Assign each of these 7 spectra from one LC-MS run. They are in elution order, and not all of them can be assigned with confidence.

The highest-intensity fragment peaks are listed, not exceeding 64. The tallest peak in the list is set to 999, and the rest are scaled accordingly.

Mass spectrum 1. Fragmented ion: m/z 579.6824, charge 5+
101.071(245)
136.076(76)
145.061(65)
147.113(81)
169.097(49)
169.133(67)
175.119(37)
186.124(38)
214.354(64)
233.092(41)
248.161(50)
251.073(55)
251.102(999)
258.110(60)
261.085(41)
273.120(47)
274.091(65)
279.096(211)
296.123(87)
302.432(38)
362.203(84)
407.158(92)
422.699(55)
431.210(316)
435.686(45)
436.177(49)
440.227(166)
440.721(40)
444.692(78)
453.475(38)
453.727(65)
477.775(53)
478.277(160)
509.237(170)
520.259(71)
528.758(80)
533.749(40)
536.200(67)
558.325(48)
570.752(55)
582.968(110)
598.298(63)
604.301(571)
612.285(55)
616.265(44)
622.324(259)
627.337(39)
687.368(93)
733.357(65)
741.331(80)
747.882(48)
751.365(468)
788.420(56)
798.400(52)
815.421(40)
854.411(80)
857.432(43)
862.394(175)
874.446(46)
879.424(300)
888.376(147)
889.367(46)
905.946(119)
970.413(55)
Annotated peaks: y1 at 175.119, y6 at 612.285, y7 at 741.331, y8 at 854.411, y9 2+ at 520.259, y11 2+ at 627.337, y15 2+ at 857.432, y16 2+ at 905.946, y16 3+ at 604.301, b2 at 145.061, b3 at 273.120, b8 at 888.376, b8 2+ at 444.692, b8-H2O 2+ at 435.686, b8-NH3 2+ at 436.177, b10-H2O 2+ at 533.749, imm(Q) at 101.071
Sequence: SGQSEDRQPVPGQQM[Oxidation]TLK[Carbamidomethyl]IEGDHGAR
Chance of being right: 30%
Competing matches: SGQSEDRQPVP[Oxidation]GQQMTLK[Carbamidomethyl]IEGDHGAR (confidence 10%)
These differ only in where the modification sits.

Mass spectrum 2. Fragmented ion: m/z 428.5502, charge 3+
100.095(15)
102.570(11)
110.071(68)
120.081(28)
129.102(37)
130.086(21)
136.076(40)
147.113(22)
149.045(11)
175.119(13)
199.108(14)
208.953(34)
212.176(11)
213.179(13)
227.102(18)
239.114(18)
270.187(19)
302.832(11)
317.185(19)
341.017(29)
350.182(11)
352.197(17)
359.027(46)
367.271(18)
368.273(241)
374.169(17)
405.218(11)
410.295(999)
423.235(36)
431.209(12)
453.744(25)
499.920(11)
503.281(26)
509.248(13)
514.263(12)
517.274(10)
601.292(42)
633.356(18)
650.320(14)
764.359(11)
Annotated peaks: y1 at 175.119, y4 at 514.263, y5 at 601.292, y6 at 764.359, y7 2+ at 431.209, b2 at 239.114, b3 at 352.197, b4 at 423.235, y6-NH3 2+ at 374.169, imm(H) at 110.071, imm(Y) at 136.076
Sequence: THLAPYSD[Dehydrated]ELR
Chance of being right: 25%
Competing matches: THLAPYSDE[Dehydrated]LR (confidence 10%)
These differ only in where the modification sits.

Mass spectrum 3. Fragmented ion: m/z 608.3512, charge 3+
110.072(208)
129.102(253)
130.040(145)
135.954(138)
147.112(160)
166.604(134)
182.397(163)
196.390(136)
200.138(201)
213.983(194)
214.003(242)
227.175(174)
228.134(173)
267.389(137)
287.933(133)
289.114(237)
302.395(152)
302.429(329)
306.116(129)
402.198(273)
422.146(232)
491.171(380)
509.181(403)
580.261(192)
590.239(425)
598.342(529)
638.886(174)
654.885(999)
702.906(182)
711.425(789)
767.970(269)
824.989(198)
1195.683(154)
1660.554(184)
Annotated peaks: y1 at 147.112, y9 at 1195.683, y9 2+ at 598.342, y10 2+ at 654.885, y11 2+ at 711.425, y12 2+ at 767.970, y13 2+ at 824.989, b3 at 289.114, b4 at 402.198, y1-H2O at 129.102, internal NL-CO at 200.138, internal LI at 227.175, internal NL at 228.134, imm(H) at 110.072
Sequence: SSNLIILEEHLKNK[Carbamidomethyl]K
Chance of being right: 15%
Competing matches: SSNLIILEEHLK[Carbamidomethyl]NKK (confidence 15%); SSNLIILEEH[Carbamidomethyl]LKNKK (confidence 10%)
These differ only in where the modification sits.

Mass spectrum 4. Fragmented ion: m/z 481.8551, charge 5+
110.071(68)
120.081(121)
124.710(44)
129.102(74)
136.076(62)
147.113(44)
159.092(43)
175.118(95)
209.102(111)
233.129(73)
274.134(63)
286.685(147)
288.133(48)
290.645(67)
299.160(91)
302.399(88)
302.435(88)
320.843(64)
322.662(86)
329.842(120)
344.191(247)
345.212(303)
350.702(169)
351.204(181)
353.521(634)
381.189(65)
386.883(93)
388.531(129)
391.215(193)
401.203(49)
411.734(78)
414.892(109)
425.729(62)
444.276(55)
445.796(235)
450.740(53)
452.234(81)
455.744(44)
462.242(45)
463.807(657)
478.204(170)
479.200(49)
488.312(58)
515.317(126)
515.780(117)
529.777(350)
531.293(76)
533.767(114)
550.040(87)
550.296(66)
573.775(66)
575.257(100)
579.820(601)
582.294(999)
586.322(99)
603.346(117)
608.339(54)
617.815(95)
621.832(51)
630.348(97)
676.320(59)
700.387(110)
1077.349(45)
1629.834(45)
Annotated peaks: y1 at 175.118, y4 2+ at 286.685, y5 2+ at 351.204, y7 2+ at 452.234, y8 2+ at 533.767, y9 2+ at 582.294, y9 3+ at 388.531, y10 2+ at 617.815, b2 at 209.102, b9 2+ at 529.777, b9 3+ at 353.521, b10 2+ at 586.322, b10 3+ at 391.215, b11 2+ at 621.832, b11 3+ at 414.892, y9-NH3 2+ at 573.775, imm(H) at 110.071, imm(Y) at 136.076
Sequence: AHVDALRTH[Carbamidomethyl]LAPYSDELRQR
Chance of being right: 30%

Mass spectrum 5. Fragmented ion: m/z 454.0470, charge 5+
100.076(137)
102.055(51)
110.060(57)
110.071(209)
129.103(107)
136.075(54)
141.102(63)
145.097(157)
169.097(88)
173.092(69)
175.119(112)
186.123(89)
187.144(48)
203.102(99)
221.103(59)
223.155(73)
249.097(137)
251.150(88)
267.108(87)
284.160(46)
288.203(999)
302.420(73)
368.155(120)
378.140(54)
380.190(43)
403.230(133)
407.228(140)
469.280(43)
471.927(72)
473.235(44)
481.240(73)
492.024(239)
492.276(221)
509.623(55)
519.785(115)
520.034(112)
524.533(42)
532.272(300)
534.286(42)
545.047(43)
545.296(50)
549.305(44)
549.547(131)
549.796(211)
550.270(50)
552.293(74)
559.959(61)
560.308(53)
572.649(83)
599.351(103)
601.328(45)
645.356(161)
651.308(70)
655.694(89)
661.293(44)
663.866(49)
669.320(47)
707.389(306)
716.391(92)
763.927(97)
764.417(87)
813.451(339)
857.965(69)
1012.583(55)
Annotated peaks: y1 at 175.119, y2 at 288.203, y3 at 403.230, y4 at 532.272, y5 at 645.356, y6 at 716.391, y7 at 813.451, y7 2+ at 407.228, y9 at 1012.583, y10 2+ at 599.351, y11 2+ at 663.866, y12 2+ at 707.389, y12 3+ at 471.927, y13 2+ at 763.927, y13 3+ at 509.623, y15 2+ at 857.965, y17 3+ at 655.694, b2 at 173.092, a2 at 145.097, internal PA-CO at 141.102, internal PA at 169.097, internal HL-CO at 223.155, internal EH-H2O at 249.097, internal HL at 251.150, internal EH at 267.108, internal TEH at 368.155, internal EHL at 380.190, internal SEK[Carbamidomethyl]A at 473.235, internal TEHL at 481.240, imm(E) at 102.055, imm(H) at 110.071
Sequence: ATEHLSTLSEK[Carbamidomethyl]AKPALEDLR
Chance of being right: 65%
Competing matches: ATEHLSTLSEKAK[Carbamidomethyl]PALEDLR (confidence 10%)
These differ only in where the modification sits.

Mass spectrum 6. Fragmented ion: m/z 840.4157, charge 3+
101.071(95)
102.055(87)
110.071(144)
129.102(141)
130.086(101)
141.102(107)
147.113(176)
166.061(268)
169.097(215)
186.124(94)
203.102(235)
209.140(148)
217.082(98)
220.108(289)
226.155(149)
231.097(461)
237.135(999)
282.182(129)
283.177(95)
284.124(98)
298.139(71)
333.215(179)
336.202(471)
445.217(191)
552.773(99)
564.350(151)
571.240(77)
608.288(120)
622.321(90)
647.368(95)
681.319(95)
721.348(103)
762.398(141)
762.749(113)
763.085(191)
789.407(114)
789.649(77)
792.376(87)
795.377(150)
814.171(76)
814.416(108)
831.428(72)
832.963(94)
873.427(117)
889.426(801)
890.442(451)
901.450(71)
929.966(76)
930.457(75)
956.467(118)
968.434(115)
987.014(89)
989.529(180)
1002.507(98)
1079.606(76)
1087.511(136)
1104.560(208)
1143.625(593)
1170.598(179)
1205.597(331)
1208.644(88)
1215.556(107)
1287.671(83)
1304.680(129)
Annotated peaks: y1 at 147.113, y3 at 333.215, y6 at 647.368, y7 at 762.398, y8 at 890.442, y9 at 989.529, y10 at 1104.560, y10 2+ at 552.773, y11 at 1205.597, y12 at 1304.680, b2 at 231.097, b8 at 956.467, b9 at 1087.511, b10 at 1215.556, b10 2+ at 608.288, y1-H2O at 129.102, y1-NH3 at 130.086, y8-NH3 at 873.427, a2 at 203.102, imm(Q) at 101.071, imm(E) at 102.055
Sequence: TEIDK[Carbamidomethyl]PSQMQVTDVQDNSISVK
Chance of being right: 45%
Competing matches: TEID[Carbamidomethyl]KPSQMQVTDVQDNSISVK (confidence 25%)
These differ only in where the modification sits.

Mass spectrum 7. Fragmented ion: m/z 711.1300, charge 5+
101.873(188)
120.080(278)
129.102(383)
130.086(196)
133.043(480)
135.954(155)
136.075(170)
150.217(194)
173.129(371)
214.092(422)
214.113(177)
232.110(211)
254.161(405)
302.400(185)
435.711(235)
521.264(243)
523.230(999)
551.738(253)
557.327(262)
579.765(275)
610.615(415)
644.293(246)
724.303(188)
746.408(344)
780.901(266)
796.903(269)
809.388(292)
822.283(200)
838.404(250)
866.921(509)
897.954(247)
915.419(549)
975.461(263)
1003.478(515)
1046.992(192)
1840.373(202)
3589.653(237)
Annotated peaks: y5 at 557.327, y13 3+ at 521.264, y14 2+ at 838.404, y15 2+ at 866.921, y17 2+ at 1003.478, b2 at 254.161, b9 2+ at 523.230, b10 2+ at 579.765, b11 2+ at 644.293, b12 2+ at 724.303, y1-H2O at 129.102, y1-NH3 at 130.086, imm(C(cam)) at 133.043, imm(Y) at 136.075
Sequence: RPHETGGYM[Oxidation]LEC[Carbamidomethyl]VC[Carbamidomethyl]LGNGKGEWTC[Carbamidomethyl]K[Carboxymethyl]PIAEK
Chance of being right: 20%
Competing matches: RPHETGGYM[Oxidation]LEC[Carbamidomethyl]VC[Carbamidomethyl]LGNGK[Carboxymethyl]GEWTC[Carbamidomethyl]KPIAEK (confidence 20%)
These differ only in where the modification sits.

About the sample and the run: organism=Homo sapiens. Experimental condition: material: synovial fluid; clinical group: knee osteoarthritis. Protein cleavage by trypsin. Instrument: Q Exactive HF-X, HCD.